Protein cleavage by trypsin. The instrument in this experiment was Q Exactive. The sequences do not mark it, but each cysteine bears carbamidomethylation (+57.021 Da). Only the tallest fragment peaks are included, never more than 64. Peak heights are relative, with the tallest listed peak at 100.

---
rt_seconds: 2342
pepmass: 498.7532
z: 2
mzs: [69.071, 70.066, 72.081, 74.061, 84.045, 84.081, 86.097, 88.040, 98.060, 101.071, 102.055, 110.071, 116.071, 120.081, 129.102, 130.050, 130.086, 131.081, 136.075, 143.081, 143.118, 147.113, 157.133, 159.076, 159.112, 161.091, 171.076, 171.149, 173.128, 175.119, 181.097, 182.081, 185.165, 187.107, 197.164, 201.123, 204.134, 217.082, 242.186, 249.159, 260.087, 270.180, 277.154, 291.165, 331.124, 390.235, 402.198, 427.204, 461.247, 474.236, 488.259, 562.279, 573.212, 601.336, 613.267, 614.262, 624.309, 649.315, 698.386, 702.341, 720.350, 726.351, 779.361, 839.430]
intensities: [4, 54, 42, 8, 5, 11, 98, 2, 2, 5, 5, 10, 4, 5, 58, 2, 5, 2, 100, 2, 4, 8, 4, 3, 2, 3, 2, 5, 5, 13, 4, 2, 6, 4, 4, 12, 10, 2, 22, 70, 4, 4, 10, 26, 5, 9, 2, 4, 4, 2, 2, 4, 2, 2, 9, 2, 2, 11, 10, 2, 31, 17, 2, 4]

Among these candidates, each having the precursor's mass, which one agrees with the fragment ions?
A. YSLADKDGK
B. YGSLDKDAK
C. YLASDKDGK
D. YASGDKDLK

C, sequence YLASDKDGK.

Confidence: confident
Annotation:
84.081	Imm-K-NH3
86.097	Imm-L/I
88.040	Imm-D
129.102	y1-H2O
130.086	y1-NH3
131.081	internal-AS-CO
136.075	Imm-Y
147.113	y1
159.076	internal-AS
187.107	y2-NH3
204.134	y2
249.159	a2
277.154	b2
402.198	internal-ASDK
562.279	y5
649.315	y6
702.341	y7-H2O
720.350	y7